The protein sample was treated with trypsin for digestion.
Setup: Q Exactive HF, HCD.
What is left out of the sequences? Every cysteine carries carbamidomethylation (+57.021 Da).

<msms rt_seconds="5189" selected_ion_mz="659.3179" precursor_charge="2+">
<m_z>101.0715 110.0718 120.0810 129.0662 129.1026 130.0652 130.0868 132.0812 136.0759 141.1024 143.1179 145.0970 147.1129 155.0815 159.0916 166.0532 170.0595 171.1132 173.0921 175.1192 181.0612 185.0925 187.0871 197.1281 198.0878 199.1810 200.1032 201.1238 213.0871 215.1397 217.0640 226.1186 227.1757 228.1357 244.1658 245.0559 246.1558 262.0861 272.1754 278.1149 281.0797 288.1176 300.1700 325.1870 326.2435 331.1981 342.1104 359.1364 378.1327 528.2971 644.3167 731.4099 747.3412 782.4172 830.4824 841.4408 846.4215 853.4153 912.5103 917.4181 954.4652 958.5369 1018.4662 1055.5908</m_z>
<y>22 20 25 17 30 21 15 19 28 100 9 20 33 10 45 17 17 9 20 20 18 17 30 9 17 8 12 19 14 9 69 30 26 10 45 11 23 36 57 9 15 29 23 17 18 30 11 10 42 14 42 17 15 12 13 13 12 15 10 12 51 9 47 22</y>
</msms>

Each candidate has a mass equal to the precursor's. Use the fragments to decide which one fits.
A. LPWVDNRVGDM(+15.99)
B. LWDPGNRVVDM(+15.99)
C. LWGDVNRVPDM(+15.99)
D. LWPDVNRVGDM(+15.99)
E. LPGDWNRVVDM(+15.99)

Answer: C, LWGDVNRVPDM(+15.99). b and y ion matches: 2 for A, 4 for B, 8 for C, 4 for D and 2 for E.

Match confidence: near certain, 99%
Annotated peaks: 159.09 is immonium W, 166.05 is y1, 272.18 is a2, 281.08 is y2, 300.17 is b2, 378.13 is y3, 747.34 is y6, 782.42 is y7-CH4SO, 841.44 is b7, 846.42 is y7, 954.47 is y9-CH4SO, 1018.47 is y9